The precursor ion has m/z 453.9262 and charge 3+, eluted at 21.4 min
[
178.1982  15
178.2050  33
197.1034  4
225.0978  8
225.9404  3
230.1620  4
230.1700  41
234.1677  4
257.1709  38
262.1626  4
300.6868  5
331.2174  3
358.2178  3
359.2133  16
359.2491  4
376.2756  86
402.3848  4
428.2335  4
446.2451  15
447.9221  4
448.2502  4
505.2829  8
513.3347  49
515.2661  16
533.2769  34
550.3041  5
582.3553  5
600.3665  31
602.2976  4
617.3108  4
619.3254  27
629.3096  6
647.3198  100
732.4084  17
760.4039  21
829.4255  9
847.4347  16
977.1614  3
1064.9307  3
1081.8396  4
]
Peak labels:
- y1 +K(tmt), 376.2756
- y2 +H, 513.3347
- y2(2+), 257.1709
- y3 +S, 600.3665
- y3(2+), 300.6868
- b1 +(tmt)-E, 359.2133
- b2 +S, 446.2451
- b3 +S, 533.2769
- b4 +N, 647.3198
- b5 +L, 760.4039
- b6 +S, 847.4347
- y1-17, 359.2491
- y3-18, 582.3553
- b2-18, 428.2335
- b3-18, 515.2661
- b4-18, 629.3096
- b6-18, 829.4255
- a1, 331.2174
- a3, 505.2829
- a4, 619.3254
- a5, 732.4084
- p-18(3+), 447.9221
- p-17(3+), 448.2502
- int(SH-28), 197.1034
- int(SH), 225.0978
- cleaved tag, 230.1700
Suggested sequence: (tmt)-ESSNLSHK(tmt)
Confidence: confident, 99%
PTMs: a TMT 6/10/11-plex tag on the N-terminus and a TMT 6/10/11-plex tag on K8
Elemental formula: C52[13C]8H100N14[15N]2O19
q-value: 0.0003
Protein: L-gulonolactone oxidase (Gulo, P58710)
Position in protein: 287-294
Order not fixed by the main ion series: none

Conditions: Species sampled: Mus musculus. Recorded for this sample: run type: fraction series; material: liver; genotype: Hlcs floxed; time: 24 h fasted; tmt mix: eGFP-injected control and iCre-injected Hlcs liver knockout; fraction: 16. Enzymatic digestion was performed using trypsin. Instrument: Orbitrap Fusion Lumos; fragmentation: HCD.